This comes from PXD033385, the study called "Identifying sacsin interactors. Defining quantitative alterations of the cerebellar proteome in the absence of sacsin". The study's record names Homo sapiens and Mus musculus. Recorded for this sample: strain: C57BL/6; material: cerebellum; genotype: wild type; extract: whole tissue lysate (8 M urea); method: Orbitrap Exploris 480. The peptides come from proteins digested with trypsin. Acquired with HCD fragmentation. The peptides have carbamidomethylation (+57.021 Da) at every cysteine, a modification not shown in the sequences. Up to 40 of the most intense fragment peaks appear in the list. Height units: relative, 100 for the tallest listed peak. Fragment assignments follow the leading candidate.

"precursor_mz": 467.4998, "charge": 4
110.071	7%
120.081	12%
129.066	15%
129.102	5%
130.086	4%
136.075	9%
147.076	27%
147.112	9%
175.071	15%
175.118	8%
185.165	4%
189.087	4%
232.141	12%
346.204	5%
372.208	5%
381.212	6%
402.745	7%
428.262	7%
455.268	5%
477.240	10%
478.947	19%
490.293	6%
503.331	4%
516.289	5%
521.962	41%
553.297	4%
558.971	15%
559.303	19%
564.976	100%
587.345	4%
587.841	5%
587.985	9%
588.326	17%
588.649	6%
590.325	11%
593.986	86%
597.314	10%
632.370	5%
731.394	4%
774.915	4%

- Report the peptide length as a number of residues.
  A total of 16 residues.

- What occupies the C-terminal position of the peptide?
  Arginine, i.e. R.

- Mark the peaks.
  110.071 -> Imm-H; 147.076 -> a2; 175.071 -> b2; 175.118 -> y1; 232.141 -> y2; 455.268 -> y11(3+); 478.947 -> y12(3+); 490.293 -> y8(2+); 521.962 -> y13(3+); 564.976 -> y14(3+); 587.345 -> y5; 593.986 -> y15(3+)

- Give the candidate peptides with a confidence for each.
  SSEEAVREVHRLIEGR
Confidence: 99%

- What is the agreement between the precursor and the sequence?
  Calculated m/z 467.5000 implies an error of -0.4 ppm.

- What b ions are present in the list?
  b2.